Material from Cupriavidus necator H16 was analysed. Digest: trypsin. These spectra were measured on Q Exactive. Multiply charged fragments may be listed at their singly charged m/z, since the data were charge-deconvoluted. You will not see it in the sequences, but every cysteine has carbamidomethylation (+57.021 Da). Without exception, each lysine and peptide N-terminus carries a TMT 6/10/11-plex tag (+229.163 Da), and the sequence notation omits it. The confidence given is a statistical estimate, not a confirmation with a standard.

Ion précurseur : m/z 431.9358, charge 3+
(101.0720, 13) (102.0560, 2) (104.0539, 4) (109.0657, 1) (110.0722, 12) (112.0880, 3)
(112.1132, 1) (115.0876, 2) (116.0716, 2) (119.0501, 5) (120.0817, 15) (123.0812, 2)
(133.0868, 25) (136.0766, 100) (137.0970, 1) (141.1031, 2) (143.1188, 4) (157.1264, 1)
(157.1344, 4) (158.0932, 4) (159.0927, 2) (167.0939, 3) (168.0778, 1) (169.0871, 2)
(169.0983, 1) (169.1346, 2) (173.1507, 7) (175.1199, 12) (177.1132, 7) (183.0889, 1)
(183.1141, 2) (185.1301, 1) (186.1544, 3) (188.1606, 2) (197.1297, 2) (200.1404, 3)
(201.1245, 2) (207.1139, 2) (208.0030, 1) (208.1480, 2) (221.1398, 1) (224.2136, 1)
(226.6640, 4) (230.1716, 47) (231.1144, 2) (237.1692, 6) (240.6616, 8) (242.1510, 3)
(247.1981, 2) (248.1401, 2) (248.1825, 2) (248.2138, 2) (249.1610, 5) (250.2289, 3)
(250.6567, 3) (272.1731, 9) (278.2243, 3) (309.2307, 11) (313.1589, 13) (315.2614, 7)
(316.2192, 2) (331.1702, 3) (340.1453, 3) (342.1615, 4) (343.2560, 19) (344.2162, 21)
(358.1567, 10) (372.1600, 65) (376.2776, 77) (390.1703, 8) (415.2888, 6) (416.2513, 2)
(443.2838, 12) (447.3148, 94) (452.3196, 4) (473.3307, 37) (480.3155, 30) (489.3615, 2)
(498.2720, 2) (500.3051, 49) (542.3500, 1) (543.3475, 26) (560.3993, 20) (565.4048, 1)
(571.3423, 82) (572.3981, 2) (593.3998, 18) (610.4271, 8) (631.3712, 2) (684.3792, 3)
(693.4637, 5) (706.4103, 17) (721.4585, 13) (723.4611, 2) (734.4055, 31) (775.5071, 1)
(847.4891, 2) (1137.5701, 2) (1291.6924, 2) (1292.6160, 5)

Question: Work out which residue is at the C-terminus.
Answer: The residue is lysine (K).

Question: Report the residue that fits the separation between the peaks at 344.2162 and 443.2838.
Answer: Measured gap 99.0676 versus residue mass 99.0684: a match to valine (V).

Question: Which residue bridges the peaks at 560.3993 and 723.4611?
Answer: A residue mass of 163.0633, that of tyrosine (Y), matches the observed gap of 163.0618.

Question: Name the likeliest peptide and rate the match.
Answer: NVGAYLAK 99%

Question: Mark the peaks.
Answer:
mz,ion
136.0766,immonium Y
157.1344,internal-LA-CO
185.1301,internal-LA
230.1716,tag ion
316.2192,a_1
344.2162,b_1
376.2776,y_1
415.2888,a_2
443.2838,b_2
447.3148,y_2
500.3051,b_3
543.3475,a_4
560.3993,y_3
571.3423,b_4
706.4103,a_5
723.4611,y_4
734.4055,b_5
847.4891,b_6

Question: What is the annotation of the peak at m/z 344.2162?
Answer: mz=344.2162; ion=b_1; description=the first residue (N), charge 1+